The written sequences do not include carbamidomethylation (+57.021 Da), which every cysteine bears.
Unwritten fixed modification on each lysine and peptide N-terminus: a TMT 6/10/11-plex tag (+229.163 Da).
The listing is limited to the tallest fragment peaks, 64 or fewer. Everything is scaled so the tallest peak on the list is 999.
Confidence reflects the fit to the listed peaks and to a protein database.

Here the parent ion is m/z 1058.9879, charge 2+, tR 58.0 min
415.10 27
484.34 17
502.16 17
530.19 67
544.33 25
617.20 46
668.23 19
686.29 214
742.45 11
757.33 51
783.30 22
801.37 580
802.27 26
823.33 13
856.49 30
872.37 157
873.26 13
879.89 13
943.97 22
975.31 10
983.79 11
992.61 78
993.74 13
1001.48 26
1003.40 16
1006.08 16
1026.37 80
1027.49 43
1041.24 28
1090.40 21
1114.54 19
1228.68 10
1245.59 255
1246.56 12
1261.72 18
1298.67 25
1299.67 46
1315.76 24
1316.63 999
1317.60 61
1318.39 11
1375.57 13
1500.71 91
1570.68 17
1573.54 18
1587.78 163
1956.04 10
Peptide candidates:
1. LGGSPTNGNSMAPSSPDSDP: 90%
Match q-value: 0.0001; Precursor neutral mass: 2115.961 Da
Annotation:
415.10 27 y4-H2O+
484.34 17 none
502.16 17 none
530.19 67 y5+
544.33 25 b4+
617.20 46 y6+
668.23 19 none
686.29 214 y7-H2O+
742.45 11 b6+
757.33 51 none
783.30 22 y8-H2O+
801.37 580 y8+
802.27 26 y8+ M+1
823.33 13 none
856.49 30 b7+
872.37 157 y9+
873.26 13 y9+ M+1
879.89 13 none
943.97 22 none
975.31 10 none
983.79 11 none
992.61 78 none
993.74 13 none
1001.48 26 none
1003.40 16 none
1006.08 16 none
1026.37 80 none
1027.49 43 b9+
1041.24 28 none
1090.40 21 y11+
1114.54 19 b10+
1228.68 10 none
1245.59 255 b11+
1246.56 12 b11+ M+1
1261.72 18 none
1298.67 25 b12-H2O+
1299.67 46 b12-NH3+
1315.76 24 none
1316.63 999 b12+
1317.60 61 b12+ M+1
1318.39 11 none
1375.57 13 none
1500.71 91 b14+
1570.68 17 b15-NH3+
1573.54 18 none
1587.78 163 b15+
1956.04 10 none

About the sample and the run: This sample is of Homo sapiens origin. The sample: run type: fraction series; strain: Jurkat; material: cells; health: T-cell acute lymphoblastic leukemia cell line; time: 4 hours; tmt channels: vehicle (DMSO) x3, ALV1 1 µM, ALV2 1 µM; fraction: 3. The peptides result from digestion with trypsin. Measured on Orbitrap Fusion Lumos (CID). The fragment scans are low resolution (about ±0.5 m/z).